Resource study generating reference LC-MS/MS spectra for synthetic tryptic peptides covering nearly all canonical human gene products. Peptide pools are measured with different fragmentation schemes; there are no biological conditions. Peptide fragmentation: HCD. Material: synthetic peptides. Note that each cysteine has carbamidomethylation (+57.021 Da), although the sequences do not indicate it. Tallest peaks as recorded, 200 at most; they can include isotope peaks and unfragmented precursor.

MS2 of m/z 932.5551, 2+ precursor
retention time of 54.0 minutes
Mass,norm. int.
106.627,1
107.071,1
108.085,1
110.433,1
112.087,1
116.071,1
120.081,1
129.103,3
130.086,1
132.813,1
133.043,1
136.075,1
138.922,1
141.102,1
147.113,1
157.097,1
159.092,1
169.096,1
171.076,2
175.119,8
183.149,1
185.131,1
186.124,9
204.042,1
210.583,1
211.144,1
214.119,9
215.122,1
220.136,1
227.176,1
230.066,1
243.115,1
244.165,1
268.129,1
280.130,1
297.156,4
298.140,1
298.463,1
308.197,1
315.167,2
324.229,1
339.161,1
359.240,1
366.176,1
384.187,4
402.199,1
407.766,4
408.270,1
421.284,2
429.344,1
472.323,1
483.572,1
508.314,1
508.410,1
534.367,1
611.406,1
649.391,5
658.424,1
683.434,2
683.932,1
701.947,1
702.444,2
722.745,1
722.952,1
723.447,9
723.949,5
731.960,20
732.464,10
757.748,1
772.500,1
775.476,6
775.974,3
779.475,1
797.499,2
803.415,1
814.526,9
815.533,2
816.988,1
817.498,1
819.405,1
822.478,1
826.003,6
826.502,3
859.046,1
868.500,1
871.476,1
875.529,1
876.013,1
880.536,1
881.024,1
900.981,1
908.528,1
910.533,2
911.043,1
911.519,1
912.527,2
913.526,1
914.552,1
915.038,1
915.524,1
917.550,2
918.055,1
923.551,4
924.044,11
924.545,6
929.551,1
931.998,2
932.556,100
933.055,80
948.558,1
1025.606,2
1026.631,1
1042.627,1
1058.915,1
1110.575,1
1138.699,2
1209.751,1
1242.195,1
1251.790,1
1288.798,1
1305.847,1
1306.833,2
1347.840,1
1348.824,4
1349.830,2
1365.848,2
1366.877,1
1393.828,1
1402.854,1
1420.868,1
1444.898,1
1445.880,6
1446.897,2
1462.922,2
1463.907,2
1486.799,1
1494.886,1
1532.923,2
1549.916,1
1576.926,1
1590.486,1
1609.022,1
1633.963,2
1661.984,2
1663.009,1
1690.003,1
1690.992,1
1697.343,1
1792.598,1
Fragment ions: 932.556 [precursor++] | 933.055 [precursor++ isotope] | 731.960 [y13++] | 924.044 [precursor-NH3++] | 732.464 [y13++ isotope] | 723.447 [y13-NH3++] | 186.124 [a2] | 214.119 [b2] | 814.526 [y7] | 175.119 [y1] | 826.003 [y15++] | 775.476 [y14++] | 1445.880 [y13-NH3] | 924.545 [precursor-NH3++ isotope] | 649.391 [internal-PPLLLD] | 723.949 [y13-NH3++ isotope] | 297.156 [b3-H2O] | 1348.824 [y12-NH3] | 384.187 [b4-H2O] | 923.551 [precursor-H2O++] | 826.502 [y15++ isotope] | 775.974 [y14++ isotope] | 1462.922 [y13] | 912.527 [y8-NH3] | 1025.606 [y9-NH3] | 797.499 [y7-NH3] | 1365.848 [y12] | 315.167 [b3] | 815.533 [y7 isotope] | 917.550 [b9-H2O] | 683.434 [y12++] | 1349.830 [y12-NH3 isotope] | 1532.923 [y14-NH3] | 1138.699 [y10-NH3] | 421.284 [internal-PPLL] | 1633.963 [y15-NH3] | 308.197 [internal-PPL] | 1690.003 [b16] | 1444.898 [y13-H2O] | 472.323 [y4] | 722.952 [y13-H2O++] | 1347.840 [y12-H2O] | 1042.627 [y9] | 211.144 [internal-PL] | 402.199 [b4] | 534.367 [internal-PPLLL] | 875.529 [y16++] | 183.149 [internal-PL-CO] | 611.406 [y5-NH3] | 298.140 [b3-NH3] | 929.551 [y8] | 359.240 [y3] | 1251.790 [y11-NH3] | 816.988 [y15-H2O++] | 324.229 [internal-PLL] | 1576.926 [b15] | 683.932 [y12++ isotope] | 215.122 [b2 isotope] | 822.478 [b8] | 227.176 [internal-LL] | 913.526 [y8-NH3 isotope] | 112.087 [immonium R-NH3]
Peptide call: NVTSPPLLLDSVRLALR (prob. 99%)
Calculated monoisotopic mass: 1863.0942 Da
Error: +0.8 ppm
Share of listed intensity explained: 83%